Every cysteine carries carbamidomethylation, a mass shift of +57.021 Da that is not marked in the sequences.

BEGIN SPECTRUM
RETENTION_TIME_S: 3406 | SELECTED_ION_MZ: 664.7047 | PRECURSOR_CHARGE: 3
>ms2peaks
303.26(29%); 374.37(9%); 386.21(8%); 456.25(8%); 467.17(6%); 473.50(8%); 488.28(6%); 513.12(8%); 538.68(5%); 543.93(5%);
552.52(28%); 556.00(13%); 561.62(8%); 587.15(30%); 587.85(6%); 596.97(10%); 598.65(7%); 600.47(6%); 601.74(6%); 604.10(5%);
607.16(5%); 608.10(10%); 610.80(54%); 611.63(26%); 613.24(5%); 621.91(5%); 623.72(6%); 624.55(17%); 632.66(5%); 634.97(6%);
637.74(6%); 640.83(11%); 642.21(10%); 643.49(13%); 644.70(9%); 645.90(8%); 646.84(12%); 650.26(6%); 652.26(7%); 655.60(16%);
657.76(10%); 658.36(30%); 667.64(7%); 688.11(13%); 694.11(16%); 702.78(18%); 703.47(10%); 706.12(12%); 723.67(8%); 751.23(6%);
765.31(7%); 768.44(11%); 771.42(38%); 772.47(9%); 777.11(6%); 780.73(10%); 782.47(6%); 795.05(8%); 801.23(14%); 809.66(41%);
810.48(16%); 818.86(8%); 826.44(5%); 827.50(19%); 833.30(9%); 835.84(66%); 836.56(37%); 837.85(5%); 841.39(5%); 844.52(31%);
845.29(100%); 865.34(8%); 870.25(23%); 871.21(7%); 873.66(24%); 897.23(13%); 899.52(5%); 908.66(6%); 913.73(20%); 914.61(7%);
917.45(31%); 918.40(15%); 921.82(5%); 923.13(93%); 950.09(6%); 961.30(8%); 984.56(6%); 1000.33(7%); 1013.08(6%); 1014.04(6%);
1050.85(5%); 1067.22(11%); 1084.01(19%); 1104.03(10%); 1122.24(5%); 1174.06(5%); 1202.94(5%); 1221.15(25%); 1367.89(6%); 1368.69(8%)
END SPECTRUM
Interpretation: ASYPSTVLMTAVLANVAGVK
Match confidence: secure
Molecular formula: C89H150N22O27S; Calculated mass: 1991.0761 Da; Matched intensity: 39%; Cleavages seen: 11 of 19; From protein: Histidinol dehydrogenase (hisD, A0A2T5IDB5); Position in protein: 120-139; Organism: Trichococcus patagoniensis; Order not fixed by the main ion series: A1-S2, P4-T6, L8-A11, N15-V16, G18-V19
Fragment ions:
- 303.26: y3
- 374.37: y4
- 587.15: y6
- 658.36: y7
- 771.42: y8
- 386.21: y8++
- 870.25: y9
- 835.84: y17++
- 917.45: y18++
- 607.16: b6
- 706.12: b7
- 561.62: b11++
- 703.47: b14++
- 809.66: b16++
- 845.29: b17++
- 923.13: b19++
- 456.25: y5-NH3
- 772.47: y8 isotope
- 871.21: y9 isotope

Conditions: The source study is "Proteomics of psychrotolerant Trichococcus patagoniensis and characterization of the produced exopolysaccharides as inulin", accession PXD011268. The sample was sourced from Trichococcus patagoniensis. Recorded for this sample: strain: DSM 18806T; material: cells; treatment: growth at 0 °C; extract: French press lysate, in-gel tryptic digest; fraction: gel slice b. The sample was digested using trypsin. MS instrument: LTQ Orbitrap | fragmentation: CID. Low-resolution MS/MS; allow 0.5 m/z on fragment masses.